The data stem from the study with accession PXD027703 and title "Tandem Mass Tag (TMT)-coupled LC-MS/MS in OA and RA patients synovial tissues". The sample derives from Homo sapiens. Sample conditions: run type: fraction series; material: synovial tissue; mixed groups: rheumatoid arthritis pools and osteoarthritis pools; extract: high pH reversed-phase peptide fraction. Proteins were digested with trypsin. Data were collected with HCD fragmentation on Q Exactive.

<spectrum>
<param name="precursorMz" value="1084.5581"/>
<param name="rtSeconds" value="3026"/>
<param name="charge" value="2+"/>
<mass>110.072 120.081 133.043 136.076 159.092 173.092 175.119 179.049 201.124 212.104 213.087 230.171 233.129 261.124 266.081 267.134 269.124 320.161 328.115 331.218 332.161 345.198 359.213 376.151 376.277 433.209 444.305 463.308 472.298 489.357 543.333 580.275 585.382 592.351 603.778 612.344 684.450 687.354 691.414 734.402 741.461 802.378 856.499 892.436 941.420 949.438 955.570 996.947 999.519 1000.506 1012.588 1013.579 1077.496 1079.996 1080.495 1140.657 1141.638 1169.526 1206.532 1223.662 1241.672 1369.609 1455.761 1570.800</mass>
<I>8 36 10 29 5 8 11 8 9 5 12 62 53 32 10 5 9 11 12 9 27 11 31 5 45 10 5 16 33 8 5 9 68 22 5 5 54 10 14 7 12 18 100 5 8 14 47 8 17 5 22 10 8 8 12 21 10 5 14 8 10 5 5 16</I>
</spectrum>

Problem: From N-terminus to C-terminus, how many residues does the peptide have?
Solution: Its length is 18 residues.

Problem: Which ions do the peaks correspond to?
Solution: y2 +TF at 267.134, b1 +(tmt)-E at 359.213, b2 +I at 472.298, b3 +L at 585.382, b4 +V at 684.450, b6 +GD at 856.499, b7 +V at 955.570, b8 +G at 1012.588, b9 +Q at 1140.657, y3-H2O at 320.161, y5-H2O at 580.275, a1 at 331.218, a2 at 444.305, AT internal at 173.092, TV internal at 201.124, DP internal at 213.087, PY-CO internal at 233.129, PY internal at 261.124, DDP internal at 328.115, PYA internal at 332.161, DPY internal at 376.151, PYAT internal at 433.209, Imm-F at 120.081, Imm-Y at 136.076, intact tag at 230.171

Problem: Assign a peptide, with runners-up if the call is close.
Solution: (tmt)-EILVGDVGQTVDDPYATF
Match probability: 0.99

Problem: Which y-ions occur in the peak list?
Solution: y2.

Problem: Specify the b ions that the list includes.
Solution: b1, b2, b3, b4, b6, b7, b8 and b9.